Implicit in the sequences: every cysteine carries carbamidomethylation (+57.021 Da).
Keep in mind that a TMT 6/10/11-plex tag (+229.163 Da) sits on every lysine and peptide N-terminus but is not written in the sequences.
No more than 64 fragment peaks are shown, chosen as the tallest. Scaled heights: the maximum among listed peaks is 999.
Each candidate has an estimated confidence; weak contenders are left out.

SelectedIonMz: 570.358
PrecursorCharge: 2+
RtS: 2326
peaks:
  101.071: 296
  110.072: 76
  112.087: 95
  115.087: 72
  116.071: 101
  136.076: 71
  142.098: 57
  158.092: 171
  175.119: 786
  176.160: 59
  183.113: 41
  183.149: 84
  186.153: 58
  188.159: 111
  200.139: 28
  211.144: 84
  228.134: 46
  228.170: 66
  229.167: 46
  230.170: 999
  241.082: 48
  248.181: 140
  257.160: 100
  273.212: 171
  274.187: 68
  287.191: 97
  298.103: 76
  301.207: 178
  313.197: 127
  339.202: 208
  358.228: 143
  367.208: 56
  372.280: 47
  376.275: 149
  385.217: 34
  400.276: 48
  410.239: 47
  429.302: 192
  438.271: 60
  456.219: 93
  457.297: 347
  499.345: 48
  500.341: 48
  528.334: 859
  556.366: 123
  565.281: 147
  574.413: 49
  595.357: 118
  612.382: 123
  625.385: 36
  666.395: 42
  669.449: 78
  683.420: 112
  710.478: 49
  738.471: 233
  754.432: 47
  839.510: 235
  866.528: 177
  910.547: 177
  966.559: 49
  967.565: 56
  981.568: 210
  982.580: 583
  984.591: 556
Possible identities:
1. AGVAPLQVR (99%)
Monoisotopic mass: 1138.7025 Da
Matched intensity: 62%
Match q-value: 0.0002
From protein: Filamin A (flna, I3KN85)
Position in protein: 1386-1394
Protein's organism: Oreochromis niloticus
Neutral mass: 1138.701 Da
Peak assignments: 175.119 -> y1; 274.187 -> y2; 612.382 -> y5; 683.420 -> y6; 839.510 -> y8; 301.207 -> b1; 358.228 -> b2; 457.297 -> b3; 528.334 -> b4; 625.385 -> b5; 738.471 -> b6; 866.528 -> b7; 158.092 -> y1-NH3; 257.160 -> y2-NH3; 385.217 -> y3-NH3; 595.357 -> y5-NH3; 666.395 -> y6-NH3; 273.212 -> a1; 429.302 -> a3; 500.341 -> a4; 710.478 -> a6; 183.149 -> internal-PL-CO; 200.139 -> internal-QV-CO; 211.144 -> internal-PL; 228.134 -> internal-QV; 339.202 -> internal-PLQ; 410.239 -> internal-APLQ; 438.271 -> internal-PLQV; 101.071 -> immonium Q; 112.087 -> immonium R-NH3; 230.170 -> cleaved tag

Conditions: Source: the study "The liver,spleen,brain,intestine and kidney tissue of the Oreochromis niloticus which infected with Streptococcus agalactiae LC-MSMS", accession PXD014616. Source species: Oreochromis niloticus niloticus. Experimental condition: fraction: 10. The protease here was trypsin. The spectra come from Q Exactive, and fragmentation was by HCD.